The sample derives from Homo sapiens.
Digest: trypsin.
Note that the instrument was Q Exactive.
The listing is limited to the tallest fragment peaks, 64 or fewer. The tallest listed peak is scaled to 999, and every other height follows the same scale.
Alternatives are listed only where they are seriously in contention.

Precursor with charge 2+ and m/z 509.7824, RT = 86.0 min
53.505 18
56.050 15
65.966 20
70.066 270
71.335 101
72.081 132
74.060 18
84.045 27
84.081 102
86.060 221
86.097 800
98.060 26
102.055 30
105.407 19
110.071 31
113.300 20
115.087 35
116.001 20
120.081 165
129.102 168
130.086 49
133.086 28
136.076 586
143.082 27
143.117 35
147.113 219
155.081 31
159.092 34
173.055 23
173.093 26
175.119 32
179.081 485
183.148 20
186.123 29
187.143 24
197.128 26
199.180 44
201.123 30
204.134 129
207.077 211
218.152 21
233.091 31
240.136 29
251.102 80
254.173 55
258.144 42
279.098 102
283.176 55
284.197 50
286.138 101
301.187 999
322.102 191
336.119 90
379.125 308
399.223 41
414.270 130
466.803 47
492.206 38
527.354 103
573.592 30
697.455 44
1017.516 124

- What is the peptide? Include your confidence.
  (carb)-YDGIILPGK
Match confidence: 0.90

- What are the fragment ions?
  147.11 y1; 204.13 y2; 301.19 y3; 414.27 y4; 527.35 y5; 697.46 y7; 207.08 b1; 322.10 b2; 379.13 b3; 492.21 b4; 129.10 y1-H2O; 130.09 y1-NH3; 186.12 y2-H2O; 283.18 y3-H2O; 179.08 a1; 155.08 internal PG; 173.06 internal DG; 284.20 internal GII; 286.14 internal DGI; 399.22 internal DGII; 70.07 imm. P; 84.08 imm. K-NH3; 86.10 imm. L/I; 136.08 imm. Y

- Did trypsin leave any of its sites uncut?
  There are none.